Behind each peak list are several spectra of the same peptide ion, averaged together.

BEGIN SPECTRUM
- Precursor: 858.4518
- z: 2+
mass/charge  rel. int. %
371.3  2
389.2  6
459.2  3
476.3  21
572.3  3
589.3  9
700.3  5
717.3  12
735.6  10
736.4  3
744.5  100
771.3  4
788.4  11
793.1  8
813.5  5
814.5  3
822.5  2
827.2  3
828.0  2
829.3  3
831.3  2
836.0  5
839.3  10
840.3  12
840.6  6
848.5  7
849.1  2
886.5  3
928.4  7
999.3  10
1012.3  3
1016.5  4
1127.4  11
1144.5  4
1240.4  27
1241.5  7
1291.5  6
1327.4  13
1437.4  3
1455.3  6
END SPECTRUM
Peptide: DIPVFQEVAQLSQNK
Conf.: 0.99
Modifications: none | Elemental formula: C76H122N20O25 | Monoisotopic mass: 1714.8890 Da | Matched intensity: 73% | Bonds covered: 10 of 14 | Protein: HTH-type transcriptional regulator GadX (gadX, P37639) | Position in protein: 90-104 | Organism: Escherichia coli | Residues the ladder does not order: D1-I2, P3-V4, Q13-K15
Annotation:
* 389.2 = y3
* 476.3 = y4
* 589.3 = y5
* 717.3 = y6
* 788.4 = y7
* 1016.5 = y9
* 1144.5 = y10
* 1291.5 = y11
* 744.5 = y13²⁺
* 829.3 = b7
* 928.4 = b8
* 999.3 = b9
* 1127.4 = b10
* 1240.4 = b11
* 1327.4 = b12
* 459.2 = y4-NH3
* 771.3 = y7-NH3
* 735.6 = y13-H2O²⁺
* 1241.5 = b11+i

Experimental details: Species: Escherichia coli. Fragmented using CID. Fragment m/z values are accurate only to about 0.5.